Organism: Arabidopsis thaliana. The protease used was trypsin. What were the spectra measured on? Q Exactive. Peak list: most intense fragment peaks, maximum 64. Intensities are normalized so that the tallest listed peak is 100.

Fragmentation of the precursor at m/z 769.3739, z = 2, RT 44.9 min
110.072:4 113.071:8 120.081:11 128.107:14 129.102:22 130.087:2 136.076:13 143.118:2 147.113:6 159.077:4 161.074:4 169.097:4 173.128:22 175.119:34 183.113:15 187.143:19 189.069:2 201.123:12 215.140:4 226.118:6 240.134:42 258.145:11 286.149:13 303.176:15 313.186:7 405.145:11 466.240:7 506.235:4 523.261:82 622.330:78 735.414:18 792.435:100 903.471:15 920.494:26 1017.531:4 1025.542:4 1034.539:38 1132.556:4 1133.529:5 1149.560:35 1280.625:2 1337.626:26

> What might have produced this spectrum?
VTGMDNQGIVGYQR
How sure: very strong

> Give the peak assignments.
136.076 immonium Y
159.077 int. TG
161.074 int. GM-CO
173.128 a2
175.119 y1
183.113 b2-H2O
189.069 int. GM
201.123 b2
240.134 b3-H2O
258.145 b3
286.149 y2-NH3
303.176 y2
405.145 int. TGMD
466.240 y3
506.235 y4-NH3
523.261 y4
622.330 y5
735.414 y6
792.435 y7
903.471 y8-NH3
920.494 y8
1034.539 y9
1149.560 y10
1337.626 y12

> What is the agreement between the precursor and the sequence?
The calculated m/z is 769.3750, so the error is -1.4 ppm.

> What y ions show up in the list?
y1, y2, y3, y4, y5, y6, y7, y8, y9, y10 and y12.

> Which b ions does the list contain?
b2 and b3.

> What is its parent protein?
Syntaxin-51 (SYP51, Q9SA23), residues 123 to 136; number of other genes with the same peptide: 1.